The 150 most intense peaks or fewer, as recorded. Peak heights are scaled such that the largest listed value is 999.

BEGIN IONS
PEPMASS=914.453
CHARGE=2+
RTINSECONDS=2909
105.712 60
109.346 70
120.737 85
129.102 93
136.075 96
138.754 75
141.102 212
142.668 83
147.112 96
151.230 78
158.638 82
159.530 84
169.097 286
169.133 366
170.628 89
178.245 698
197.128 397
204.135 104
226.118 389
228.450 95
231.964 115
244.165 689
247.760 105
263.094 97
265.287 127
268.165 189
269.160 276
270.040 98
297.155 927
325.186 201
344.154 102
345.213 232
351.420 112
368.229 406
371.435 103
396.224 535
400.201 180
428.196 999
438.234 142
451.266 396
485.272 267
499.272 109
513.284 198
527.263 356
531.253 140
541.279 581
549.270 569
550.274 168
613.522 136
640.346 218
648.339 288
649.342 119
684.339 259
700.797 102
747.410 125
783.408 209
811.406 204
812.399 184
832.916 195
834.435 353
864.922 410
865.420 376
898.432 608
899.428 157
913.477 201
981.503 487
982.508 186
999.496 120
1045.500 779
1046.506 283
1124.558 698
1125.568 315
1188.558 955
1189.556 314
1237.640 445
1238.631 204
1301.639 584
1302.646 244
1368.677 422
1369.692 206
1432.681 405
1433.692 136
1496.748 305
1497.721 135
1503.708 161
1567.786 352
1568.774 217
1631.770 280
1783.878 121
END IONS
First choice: VPAGAMLE(me)FSYVGM(ox)TPK
Est. probability: 90%
Modifications: methylation on E8 and oxidation on M14 | Molecular formula: C83H130N18O24S2 | Bond coverage: 15 of 16 | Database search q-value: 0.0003
Fragment matches: 147.112 -> y1, 244.165 -> y2, 345.213 -> y3, 549.270 -> y5, 648.339 -> y6, 811.406 -> y7, 898.432 -> y8, 1045.500 -> y9, 1188.558 -> y10, 1301.639 -> y11, 1432.681 -> y12, 1503.708 -> y13, 1631.770 -> y15, 864.922 -> y16^2, 197.128 -> b2, 268.165 -> b3, 325.186 -> b4, 396.224 -> b5, 527.263 -> b6, 640.346 -> b7, 783.408 -> b8, 129.102 -> y1-H2O, 485.272 -> y5-CH4SO, 531.253 -> y5-H2O, 834.435 -> y8-CH4SO, 981.503 -> y9-CH4SO, 1124.558 -> y10-CH4SO, 1237.640 -> y11-CH4SO, 1368.677 -> y12-CH4SO, 1496.748 -> y14-CH4SO, 1567.786 -> y15-CH4SO, 832.916 -> y16-CH4SO^2, 999.496 -> b10-H2O, 169.133 -> a2, 368.229 -> a5, 499.272 -> a6, 141.102 -> int. PA-CO, 169.097 -> int. PA, 226.118 -> int. PAG, 297.155 -> int. PAGA, 428.196 -> int. PAGAM, 541.279 -> int. PAGAML, 136.075 -> Imm-Y, 550.274 -> y5+i, 649.342 -> y6+i, 865.420 -> y16^2+i, 899.428 -> y8+i, 982.508 -> y9-CH4SO+i, 1046.506 -> y9+i, 1125.568 -> y10-CH4SO+i, 1189.556 -> y10+i, 1302.646 -> y11+i, 1369.692 -> y12-CH4SO+i, 1433.692 -> y12+i

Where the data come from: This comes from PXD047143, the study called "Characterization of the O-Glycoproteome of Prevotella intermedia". The biological source of the sample is Prevotella intermedia ATCC 25611 = DSM 20706. Sample details: strain: ATCC 25611. Digested with trypsin. Which instrument? Orbitrap Fusion Lumos.